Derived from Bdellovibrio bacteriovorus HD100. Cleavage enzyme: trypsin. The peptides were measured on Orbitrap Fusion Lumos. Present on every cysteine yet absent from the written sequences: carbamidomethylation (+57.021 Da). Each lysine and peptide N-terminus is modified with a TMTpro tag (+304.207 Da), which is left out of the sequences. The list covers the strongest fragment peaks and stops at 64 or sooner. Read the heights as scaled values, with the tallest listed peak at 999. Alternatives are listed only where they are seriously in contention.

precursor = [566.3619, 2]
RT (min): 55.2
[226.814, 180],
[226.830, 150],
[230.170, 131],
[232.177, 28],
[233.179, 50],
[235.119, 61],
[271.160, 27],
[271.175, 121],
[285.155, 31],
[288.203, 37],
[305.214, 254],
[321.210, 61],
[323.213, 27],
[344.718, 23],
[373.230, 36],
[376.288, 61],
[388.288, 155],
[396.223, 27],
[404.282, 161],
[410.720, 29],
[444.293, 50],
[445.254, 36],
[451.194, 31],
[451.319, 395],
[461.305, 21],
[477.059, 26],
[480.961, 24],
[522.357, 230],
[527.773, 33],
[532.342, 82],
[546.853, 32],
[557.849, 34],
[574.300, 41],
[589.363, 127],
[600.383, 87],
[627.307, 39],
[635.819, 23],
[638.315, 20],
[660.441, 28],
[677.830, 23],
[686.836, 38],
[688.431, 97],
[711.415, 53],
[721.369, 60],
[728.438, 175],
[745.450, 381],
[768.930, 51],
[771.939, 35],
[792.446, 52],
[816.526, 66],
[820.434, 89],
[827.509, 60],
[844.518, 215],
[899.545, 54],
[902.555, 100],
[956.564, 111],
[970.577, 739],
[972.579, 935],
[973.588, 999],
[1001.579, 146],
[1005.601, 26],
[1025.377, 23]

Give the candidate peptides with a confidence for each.
VQGVGVLR
Confidence in the match: 99%
Other candidates: none

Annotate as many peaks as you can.
288.203 -> y2 | 444.293 -> y4 | 600.383 -> y6 | 728.438 -> y7 | 404.282 -> b1 | 532.342 -> b2 | 589.363 -> b3 | 688.431 -> b4 | 745.450 -> b5 | 844.518 -> b6 | 271.175 -> y2-NH3 | 711.415 -> y7-NH3 | 376.288 -> a1 | 816.526 -> a6 | 557.849 -> p-NH3^2 | 285.155 -> internal-QGV | 305.214 -> tag ion

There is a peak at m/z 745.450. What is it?
That peak, m/z 745.450, is b5: the first 5 residues (VQGVG), charge 1+.

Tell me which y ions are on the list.
y2, y4, y6 and y7.